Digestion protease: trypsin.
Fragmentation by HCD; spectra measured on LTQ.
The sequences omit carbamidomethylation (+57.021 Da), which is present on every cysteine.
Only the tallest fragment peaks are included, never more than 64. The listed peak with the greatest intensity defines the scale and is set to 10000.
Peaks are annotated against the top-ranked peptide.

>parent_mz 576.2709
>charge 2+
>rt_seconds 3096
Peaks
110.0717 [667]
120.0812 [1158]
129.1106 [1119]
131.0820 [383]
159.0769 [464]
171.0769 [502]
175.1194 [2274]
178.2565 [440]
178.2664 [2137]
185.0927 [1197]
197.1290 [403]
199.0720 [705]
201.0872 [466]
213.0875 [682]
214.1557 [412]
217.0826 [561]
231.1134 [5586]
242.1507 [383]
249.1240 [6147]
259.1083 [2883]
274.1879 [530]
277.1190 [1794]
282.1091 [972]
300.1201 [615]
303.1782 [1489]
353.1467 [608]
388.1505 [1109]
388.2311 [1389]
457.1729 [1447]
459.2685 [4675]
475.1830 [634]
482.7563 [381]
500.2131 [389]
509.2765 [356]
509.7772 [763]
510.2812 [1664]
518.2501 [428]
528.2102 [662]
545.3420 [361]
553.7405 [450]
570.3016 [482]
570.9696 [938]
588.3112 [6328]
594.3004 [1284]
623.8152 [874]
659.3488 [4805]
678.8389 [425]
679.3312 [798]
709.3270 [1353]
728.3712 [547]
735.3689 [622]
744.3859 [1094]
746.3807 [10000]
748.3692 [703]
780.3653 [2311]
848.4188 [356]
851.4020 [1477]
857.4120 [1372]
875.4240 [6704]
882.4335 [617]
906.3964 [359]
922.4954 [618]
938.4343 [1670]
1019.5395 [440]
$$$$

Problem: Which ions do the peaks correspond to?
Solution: immonium F at 120.0812 | internal SA-CO at 131.0820 | internal SA at 159.0769 | y1 at 175.1194 | internal ES-H2O at 199.0720 | internal AE at 201.0872 | internal ES at 217.0826 | a2 at 249.1240 | b2-H2O at 259.1083 | y2 at 274.1879 | b2 at 277.1190 | b3-H2O at 388.1505 | y3 at 388.2311 | y4 at 459.2685 | b4-H2O at 475.1830 | y5-H2O at 570.3016 | y5 at 588.3112 | y6 at 659.3488 | y7-H2O at 728.3712 | y7 at 746.3807 | y8-H2O at 857.4120 | y8 at 875.4240

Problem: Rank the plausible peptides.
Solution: EFESAEANVR (prob. 99%)

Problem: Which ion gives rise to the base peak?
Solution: Ion: y7. m/z: 746.3807. Corresponds to the last 7 residues (SAEANVR), charge 1+.

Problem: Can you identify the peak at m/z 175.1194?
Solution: The peak at m/z 175.1194 comes from y1, that is, the last residue (R), charge 1+.

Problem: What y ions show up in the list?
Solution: y1, y2, y3, y4, y5, y6, y7 and y8.

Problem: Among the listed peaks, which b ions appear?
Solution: b2.